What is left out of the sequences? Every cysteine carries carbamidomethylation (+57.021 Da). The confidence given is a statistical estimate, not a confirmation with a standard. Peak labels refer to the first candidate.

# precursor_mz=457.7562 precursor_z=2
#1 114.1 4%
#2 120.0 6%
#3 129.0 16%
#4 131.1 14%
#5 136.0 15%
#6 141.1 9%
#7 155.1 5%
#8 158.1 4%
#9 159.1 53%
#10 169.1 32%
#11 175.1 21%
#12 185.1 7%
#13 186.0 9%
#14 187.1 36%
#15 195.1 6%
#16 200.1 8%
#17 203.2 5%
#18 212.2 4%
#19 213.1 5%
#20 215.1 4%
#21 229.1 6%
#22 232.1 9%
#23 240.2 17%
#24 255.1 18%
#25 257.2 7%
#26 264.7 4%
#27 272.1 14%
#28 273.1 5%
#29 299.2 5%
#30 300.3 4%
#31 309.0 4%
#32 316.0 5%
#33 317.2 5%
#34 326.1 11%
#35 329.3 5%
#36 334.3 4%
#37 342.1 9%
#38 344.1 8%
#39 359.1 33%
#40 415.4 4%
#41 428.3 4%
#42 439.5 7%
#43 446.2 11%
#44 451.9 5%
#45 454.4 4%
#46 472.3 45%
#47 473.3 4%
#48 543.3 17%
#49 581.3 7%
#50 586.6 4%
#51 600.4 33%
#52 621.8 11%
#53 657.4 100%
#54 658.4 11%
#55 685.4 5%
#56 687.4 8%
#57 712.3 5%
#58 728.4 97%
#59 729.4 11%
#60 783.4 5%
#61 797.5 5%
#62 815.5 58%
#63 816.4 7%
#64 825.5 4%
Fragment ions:
| m/z | ion |
|---|---|
| 175.1 | y1 +R |
| 359.1 | y3 +SP |
| 472.3 | y4 +L |
| 543.3 | y5 +A |
| 600.4 | y6 +G |
| 657.4 | y7 +G |
| 329.3 | y7^2 |
| 728.4 | y8 +A |
| 815.5 | y9 +S |
| 187.1 | b2 +VS |
| 158.1 | y1-17 |
| 255.1 | y2-17 |
| 342.1 | y3-17 |
| 797.5 | y9-18 |
| 169.1 | b2-18 |
| 240.2 | b3-18 |
| 159.1 | a2 |
| 272.1 | y2 or y5^2 |
| 473.3 | y4 13C |
| 658.4 | y7 13C |
| 729.4 | y8 13C |
| 816.4 | y9 13C |
Best candidate: VSAGGALSPR
ID confidence: 99%
Competing matches: none found
Modified residues: none; Molecular formula: C38H67N13O13; Theoretical neutral mass: 913.4981 Da; Precursor mass error: -0.3 ppm; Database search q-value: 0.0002; Protein match: Glutamine-dependent NAD(+) synthetase (nadE, A0A7W7K0A6)

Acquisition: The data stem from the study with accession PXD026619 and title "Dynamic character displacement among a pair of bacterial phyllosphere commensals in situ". Organisms in this study: Rhizobium sp. Leaf68 and Sphingomonas sp. Leaf257. Proteins were subjected to digestion with trypsin. Fragmentation by HCD; spectra measured on Orbitrap Fusion. Low-resolution MS/MS; allow 0.5 m/z on fragment masses.